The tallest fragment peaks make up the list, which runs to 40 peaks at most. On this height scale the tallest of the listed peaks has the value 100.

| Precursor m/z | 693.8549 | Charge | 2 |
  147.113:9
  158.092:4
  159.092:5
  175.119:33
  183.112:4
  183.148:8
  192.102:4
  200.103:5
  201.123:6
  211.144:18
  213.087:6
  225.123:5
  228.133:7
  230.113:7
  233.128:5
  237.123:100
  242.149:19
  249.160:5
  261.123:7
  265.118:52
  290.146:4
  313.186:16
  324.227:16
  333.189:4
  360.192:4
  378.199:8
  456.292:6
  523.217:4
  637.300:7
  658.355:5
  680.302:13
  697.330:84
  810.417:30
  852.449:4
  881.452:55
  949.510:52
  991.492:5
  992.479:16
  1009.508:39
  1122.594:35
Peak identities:
- y1, 175.119
- y2, 290.146
- y5, 697.330
- y6, 810.417
- y7, 881.452
- y8, 1009.508
- y9, 1122.594
- b2, 265.118
- b3, 378.199
- y1-NH3, 158.092
- y5-NH3, 680.302
- y8-H2O, 991.492
- y8-NH3, 992.479
- b3-H2O, 360.192
- a2, 237.123
- int(LP-CO), 183.148
- int(QA), 200.103
- int(LP), 211.144
- int(PY-CO), 233.128
- int(LQ), 242.149
- int(PY), 261.123
- int(LQA), 313.186
- int(PYFD), 523.217
Putative IDs:
#1 TYLQALPYFDR (99%)
PTMs: none; Molecular formula: C66H95N15O18; Monoisotopic mass: 1385.6980 Da; Precursor mass error: -1.9 ppm; Intensity explained: 79%; Measured neutral mass: 1385.695 Da

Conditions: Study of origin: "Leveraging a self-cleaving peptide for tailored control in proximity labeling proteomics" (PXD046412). Organism: Homo sapiens. Recorded for this sample: material: cells; extract: streptavidin pull-down of biotinylated proteins. Proteolysis: trypsin. The peptides were measured on Q Exactive HF. The software merged each recognised isotope cluster into one peak at charge 1.